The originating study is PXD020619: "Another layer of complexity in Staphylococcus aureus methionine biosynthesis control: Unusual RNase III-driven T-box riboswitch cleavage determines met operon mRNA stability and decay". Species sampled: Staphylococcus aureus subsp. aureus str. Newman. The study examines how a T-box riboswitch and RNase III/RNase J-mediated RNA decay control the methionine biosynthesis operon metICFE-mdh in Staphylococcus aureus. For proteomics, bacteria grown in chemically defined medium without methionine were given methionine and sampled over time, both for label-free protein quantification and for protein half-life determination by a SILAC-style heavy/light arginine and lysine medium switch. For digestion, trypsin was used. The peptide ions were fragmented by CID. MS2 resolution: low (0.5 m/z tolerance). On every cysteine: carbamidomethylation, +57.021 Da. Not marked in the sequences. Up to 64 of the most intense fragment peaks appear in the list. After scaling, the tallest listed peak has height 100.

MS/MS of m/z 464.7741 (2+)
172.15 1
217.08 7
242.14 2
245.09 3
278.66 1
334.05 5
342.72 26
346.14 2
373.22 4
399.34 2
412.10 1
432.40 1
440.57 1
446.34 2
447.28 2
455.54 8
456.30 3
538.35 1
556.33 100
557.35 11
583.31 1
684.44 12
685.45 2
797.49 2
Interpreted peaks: 217.08 [a2+], 245.09 [b2+], 342.72 [y6++], 346.14 [y3+], 373.22 [b3+], 399.34 [y7++], 556.33 [y5+], 557.35 [y5+ M+1], 583.31 [b5+], 684.44 [y6+], 685.45 [y6+ M+1]
Candidate peptides:
  MLKPIGNR (confident)
Elemental formula: C40H73N13O10S
Bond coverage: 4 of 7
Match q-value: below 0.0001
Source protein: Co-chaperonin GroES (groES, A6QIM8)
Position in protein: 1-8
Measured neutral mass: 927.534 Da
Stretches of unproven order: P4-I5, G6-R8